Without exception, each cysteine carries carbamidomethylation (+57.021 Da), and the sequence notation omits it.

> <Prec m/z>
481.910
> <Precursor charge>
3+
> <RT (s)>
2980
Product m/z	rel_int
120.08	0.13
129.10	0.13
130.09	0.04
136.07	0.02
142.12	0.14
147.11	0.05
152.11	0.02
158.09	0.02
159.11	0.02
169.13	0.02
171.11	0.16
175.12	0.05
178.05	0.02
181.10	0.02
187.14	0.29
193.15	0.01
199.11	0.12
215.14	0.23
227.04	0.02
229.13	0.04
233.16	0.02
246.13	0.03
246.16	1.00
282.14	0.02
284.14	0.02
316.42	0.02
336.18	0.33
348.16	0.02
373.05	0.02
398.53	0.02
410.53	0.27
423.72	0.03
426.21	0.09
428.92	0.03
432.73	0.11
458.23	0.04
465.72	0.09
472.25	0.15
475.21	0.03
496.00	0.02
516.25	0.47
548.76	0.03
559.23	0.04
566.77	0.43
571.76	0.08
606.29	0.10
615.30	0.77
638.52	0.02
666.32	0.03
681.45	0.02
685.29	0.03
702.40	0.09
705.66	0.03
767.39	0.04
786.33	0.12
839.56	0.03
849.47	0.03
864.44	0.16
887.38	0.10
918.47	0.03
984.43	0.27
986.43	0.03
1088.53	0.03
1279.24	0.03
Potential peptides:
- ITPTTGSDGRPDAR - high
Calculated monoisotopic mass: 1442.7114 Da
Explained intensity: 66%
Source protein: Dipeptidyl peptidase 3 (DPP3, Q9NY33)
Species: Homo sapiens
Neutral mass: 1442.708 Da
Fragment matches:
175.12	y1
246.16	y2
181.10	y3^2+
458.23	y4
336.18	y6^2+
465.72	y9^2+
516.25	y10^2+
566.77	y11^2+
615.30	y12^2+
410.53	y12^3+
215.14	b2
158.09	y1-NH3
229.13	y2-NH3
606.29	y12-H2O^2+
187.14	a2
171.11	int. TP-CO
199.11	int. TP
426.21	int. DGRP

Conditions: Sample from Homo sapiens. Fragmentation type: HCD.